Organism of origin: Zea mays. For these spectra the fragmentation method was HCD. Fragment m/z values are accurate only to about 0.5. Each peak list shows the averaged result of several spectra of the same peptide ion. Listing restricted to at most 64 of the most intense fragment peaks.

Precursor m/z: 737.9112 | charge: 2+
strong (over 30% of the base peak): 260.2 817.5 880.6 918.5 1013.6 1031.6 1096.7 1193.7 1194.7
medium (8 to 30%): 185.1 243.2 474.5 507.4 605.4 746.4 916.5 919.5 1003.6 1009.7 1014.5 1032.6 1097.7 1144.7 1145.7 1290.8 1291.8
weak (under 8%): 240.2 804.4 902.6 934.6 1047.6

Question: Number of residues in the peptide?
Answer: Its length is 14 residues.

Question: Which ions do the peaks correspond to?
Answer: {"y(2)+ +IK": 260.2, "y(4)+ +TL": 474.5, "y(8)+": 880.6, "y(9)+ +E": 1009.7, "y(10)+ +S": 1096.7, "y(11)+ +P": 1193.7, "y(12)+ +P": 1290.8, "b(2)+ +LA": 185.1, "y(2)-NH3+": 243.2, "a(9)+": 902.6, "y(10)+ M+1": 1097.7, "y(11)+ M+1": 1194.7, "y(12)+ M+1": 1291.8}

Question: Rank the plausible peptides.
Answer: LAPPSETYAATLIK 99%